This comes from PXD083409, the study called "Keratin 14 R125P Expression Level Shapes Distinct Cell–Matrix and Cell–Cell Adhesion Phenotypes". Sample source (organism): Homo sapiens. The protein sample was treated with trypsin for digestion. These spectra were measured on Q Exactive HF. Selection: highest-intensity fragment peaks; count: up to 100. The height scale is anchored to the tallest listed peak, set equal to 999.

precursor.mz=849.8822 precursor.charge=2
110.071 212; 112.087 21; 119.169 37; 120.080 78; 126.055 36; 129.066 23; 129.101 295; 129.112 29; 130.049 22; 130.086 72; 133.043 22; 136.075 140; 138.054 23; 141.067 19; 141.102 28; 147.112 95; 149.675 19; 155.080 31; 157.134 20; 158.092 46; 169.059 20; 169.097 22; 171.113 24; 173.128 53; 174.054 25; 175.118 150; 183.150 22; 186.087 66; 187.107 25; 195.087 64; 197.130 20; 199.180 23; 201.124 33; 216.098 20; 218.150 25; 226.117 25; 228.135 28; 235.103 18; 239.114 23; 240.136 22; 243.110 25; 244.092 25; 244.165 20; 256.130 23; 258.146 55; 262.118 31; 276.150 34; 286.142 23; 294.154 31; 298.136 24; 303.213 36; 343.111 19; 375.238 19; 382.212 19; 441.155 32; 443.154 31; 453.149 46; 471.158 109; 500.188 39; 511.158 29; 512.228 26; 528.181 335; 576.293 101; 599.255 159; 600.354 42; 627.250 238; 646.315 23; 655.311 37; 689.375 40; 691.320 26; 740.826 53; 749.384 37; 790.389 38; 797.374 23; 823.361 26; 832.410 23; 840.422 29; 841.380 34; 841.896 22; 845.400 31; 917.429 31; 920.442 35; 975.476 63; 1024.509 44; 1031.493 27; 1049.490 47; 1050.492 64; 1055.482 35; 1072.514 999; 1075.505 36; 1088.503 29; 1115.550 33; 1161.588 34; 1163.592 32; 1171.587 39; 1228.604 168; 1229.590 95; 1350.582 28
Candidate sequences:
- DW[Dioxidation]HGVPGQVDAAMAGR | 85%
Modified residues: dioxidation on W2; Monoisotopic mass: 1697.7580 Da; Explained intensity: 54%; Bonds covered: 8 of 15; Source protein: Vitronectin (VTN, P04004); Species: Homo sapiens; Stretches of unproven order: D1-H3, G7-Q8, A11-G15
Ion assignments:
mz,ion
110.071,imm H
112.087,imm R-NH3
129.066,int. AG
129.112,imm R
155.080,int. PG
158.092,y1-NH3
175.118,y1
186.087,int. GQ
195.087,int. HG
197.130,int. VP
228.135,int. QV
294.154,int. HGV
453.149,b3-H2O
471.158,b3
500.188,a4
528.181,b4
576.293,y6
599.255,a5
627.250,b5
691.320,y7
790.389,y8
841.380,p-NH3^2
975.476,y10
1055.482,y11-NH3
1072.514,y11
1171.587,y12
1228.604,y13